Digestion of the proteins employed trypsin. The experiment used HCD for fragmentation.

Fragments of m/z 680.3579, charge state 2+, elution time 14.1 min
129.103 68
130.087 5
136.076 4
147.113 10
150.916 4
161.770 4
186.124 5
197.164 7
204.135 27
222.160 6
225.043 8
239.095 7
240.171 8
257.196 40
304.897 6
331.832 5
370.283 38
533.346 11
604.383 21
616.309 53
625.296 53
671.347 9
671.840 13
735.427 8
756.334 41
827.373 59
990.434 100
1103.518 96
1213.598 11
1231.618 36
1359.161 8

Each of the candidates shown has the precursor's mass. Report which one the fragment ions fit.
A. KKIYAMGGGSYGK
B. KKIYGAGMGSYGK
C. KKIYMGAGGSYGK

It's A: KKIYAMGGGSYGK. Matched b and y ion counts: 15 for A, 11 for B and 11 for C.

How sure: 0.99
Fragment matches: [(129.103, "y1-18"), (130.087, "y1-17"), (136.076, "imm(Y)"), (147.113, "y1"), (186.124, "y2-18"), (204.135, "y2"), (240.171, "b2-17"), (257.196, "b2"), (370.283, "b3"), (533.346, "b4"), (604.383, "b5"), (616.309, "y12(2+)"), (625.296, "y7"), (671.347, "precursor-18(2+)"), (671.840, "precursor-17(2+)"), (735.427, "b6"), (756.334, "y8"), (827.373, "y9"), (990.434, "y10"), (1103.518, "y11"), (1213.598, "b12"), (1231.618, "y12")]